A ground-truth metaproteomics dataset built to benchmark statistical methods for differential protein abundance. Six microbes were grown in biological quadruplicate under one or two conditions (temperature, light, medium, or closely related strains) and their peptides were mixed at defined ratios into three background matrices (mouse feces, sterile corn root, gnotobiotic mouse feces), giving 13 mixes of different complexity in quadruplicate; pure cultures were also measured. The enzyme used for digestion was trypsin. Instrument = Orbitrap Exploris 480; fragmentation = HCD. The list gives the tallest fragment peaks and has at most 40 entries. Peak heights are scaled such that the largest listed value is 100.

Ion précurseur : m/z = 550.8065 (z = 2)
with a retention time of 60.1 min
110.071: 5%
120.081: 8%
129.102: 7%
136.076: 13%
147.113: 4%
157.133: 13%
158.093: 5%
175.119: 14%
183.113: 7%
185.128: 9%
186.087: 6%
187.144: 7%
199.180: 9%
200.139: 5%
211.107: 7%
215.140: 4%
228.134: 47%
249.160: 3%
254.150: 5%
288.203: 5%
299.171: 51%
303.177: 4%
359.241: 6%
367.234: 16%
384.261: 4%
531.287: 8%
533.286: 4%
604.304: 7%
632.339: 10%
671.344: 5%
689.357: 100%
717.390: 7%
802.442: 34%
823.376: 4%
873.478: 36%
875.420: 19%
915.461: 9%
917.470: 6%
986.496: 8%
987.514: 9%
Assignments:
- 175.119: y1
- 288.203: y2
- 359.241: y3
- 531.287: y5
- 632.339: y6
- 689.357: y7
- 802.442: y8
- 873.478: y9
- 987.514: y10
- 228.134: b2
- 299.171: b3
- 158.093: y1-NH3
- 671.344: y7-H2O
- 211.107: b2-NH3
- 200.139: a2
- 157.133: int AI-CO
- 185.128: int AI
- 186.087: int NA
What it could be: {"LNAIGTGDAIR": "99%"}
PTMs: none; Explained intensity: 70%; Bond coverage: 9 of 10; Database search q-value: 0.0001